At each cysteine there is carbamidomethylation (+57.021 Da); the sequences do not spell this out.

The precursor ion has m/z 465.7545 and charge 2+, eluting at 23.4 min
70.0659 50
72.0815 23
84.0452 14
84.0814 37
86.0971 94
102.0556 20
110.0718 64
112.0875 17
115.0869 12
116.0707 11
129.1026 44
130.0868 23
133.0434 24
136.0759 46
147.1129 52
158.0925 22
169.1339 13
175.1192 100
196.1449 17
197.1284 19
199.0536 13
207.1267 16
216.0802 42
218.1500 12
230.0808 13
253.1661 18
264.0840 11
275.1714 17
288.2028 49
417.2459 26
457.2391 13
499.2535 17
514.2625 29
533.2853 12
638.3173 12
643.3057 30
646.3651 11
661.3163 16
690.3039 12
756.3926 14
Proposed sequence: LRQ[+0.9840]DEIR (confidence 55%); or LREDLER (confidence 45%)
Precursor neutral mass: 929.494 Da
Ions assigned (best match):
* 175.1192 = y1
* 288.2028 = y2
* 417.2459 = y3
* 661.3163 = y5
* 514.2625 = b4
* 643.3057 = b5
* 756.3926 = b6
* 158.0925 = y1-NH3
* 253.1661 = b2-NH3
* 457.2391 = prec-NH3++
* 84.0452 = Imm-E-H2O
* 86.0971 = Imm-L/I
* 102.0556 = Imm-E
* 112.0875 = Imm-R-NH3

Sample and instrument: Species listed for the study: Caenorhabditis elegans and Homo sapiens. Worm lysates were used for GFP-Trap or UV-crosslinked biotinylated-probe mRNA pull-down. Bound proteins were digested on-bead with the iST kit (trypsin) and measured label-free on a Q Exactive HF. The digesting enzyme was trypsin. The fragmentation method was HCD, and the measurements were made on Q Exactive HF.